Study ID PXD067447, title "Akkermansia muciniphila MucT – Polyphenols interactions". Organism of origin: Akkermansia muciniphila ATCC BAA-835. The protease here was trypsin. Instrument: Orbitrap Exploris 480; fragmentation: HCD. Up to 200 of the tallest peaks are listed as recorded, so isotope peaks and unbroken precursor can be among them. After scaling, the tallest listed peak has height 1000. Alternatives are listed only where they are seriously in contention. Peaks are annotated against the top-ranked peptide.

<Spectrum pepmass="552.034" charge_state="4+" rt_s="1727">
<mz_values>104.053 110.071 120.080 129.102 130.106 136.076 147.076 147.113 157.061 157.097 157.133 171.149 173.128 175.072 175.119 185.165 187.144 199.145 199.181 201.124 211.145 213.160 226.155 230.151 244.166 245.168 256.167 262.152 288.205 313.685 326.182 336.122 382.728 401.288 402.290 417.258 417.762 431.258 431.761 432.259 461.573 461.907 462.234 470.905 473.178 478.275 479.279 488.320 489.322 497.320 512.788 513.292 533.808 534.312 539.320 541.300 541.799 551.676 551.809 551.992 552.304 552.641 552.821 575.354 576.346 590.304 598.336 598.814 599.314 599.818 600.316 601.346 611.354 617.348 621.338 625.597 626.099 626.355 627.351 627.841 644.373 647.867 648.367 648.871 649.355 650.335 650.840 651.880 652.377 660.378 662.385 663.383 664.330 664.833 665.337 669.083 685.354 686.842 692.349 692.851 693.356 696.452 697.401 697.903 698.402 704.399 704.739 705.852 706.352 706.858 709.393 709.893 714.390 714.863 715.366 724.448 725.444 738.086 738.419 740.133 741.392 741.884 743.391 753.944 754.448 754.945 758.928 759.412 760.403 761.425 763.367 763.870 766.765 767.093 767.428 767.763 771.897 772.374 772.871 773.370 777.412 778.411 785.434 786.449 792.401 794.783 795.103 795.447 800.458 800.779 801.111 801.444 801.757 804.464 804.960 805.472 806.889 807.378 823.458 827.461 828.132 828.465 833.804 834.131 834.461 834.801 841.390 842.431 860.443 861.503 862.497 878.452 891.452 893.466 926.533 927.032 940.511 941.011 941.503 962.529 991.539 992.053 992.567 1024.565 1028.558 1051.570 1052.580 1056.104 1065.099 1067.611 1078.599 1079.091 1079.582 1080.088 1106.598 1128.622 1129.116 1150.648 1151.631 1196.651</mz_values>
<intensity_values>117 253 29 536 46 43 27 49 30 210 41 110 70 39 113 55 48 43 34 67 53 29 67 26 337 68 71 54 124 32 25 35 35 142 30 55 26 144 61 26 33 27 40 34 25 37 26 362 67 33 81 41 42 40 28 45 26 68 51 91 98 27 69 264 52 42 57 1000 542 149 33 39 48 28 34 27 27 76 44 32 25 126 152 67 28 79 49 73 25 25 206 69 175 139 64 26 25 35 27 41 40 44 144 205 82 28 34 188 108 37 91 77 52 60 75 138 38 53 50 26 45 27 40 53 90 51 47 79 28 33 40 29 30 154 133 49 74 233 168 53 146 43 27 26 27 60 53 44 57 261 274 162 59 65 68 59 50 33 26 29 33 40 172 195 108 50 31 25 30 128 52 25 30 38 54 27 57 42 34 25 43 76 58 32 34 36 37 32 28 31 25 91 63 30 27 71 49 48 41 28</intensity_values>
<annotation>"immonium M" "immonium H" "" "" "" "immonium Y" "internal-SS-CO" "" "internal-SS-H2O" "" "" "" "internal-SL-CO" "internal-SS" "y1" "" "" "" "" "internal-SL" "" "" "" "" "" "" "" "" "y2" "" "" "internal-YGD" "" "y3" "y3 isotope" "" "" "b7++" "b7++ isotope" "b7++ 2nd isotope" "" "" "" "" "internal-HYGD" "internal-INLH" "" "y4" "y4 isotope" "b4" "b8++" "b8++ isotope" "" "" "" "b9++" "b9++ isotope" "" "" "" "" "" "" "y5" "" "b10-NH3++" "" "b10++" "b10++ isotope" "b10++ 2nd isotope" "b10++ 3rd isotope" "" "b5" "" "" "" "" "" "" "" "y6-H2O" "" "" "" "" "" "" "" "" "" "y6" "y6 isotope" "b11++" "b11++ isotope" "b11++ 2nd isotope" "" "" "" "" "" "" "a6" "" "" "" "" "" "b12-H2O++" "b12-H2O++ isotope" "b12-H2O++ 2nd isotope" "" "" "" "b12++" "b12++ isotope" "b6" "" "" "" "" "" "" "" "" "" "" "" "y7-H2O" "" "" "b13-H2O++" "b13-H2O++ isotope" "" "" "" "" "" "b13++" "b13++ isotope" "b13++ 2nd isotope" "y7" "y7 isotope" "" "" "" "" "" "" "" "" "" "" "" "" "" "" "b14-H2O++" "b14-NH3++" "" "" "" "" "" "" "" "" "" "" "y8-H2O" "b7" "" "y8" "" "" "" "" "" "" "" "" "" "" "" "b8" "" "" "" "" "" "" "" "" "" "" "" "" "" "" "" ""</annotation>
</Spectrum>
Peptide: NRLINLHYGDMTDSSSLIR - high
Mods: none
Elemental formula: C93H153N29O31S
Intensity explained: 42%
Bond coverage: 15 of 18
From protein: GDP-mannose 4,6-dehydratase (gmd, B2URI9)
Organism: Akkermansia muciniphila
Stretches of unproven order: N1-I4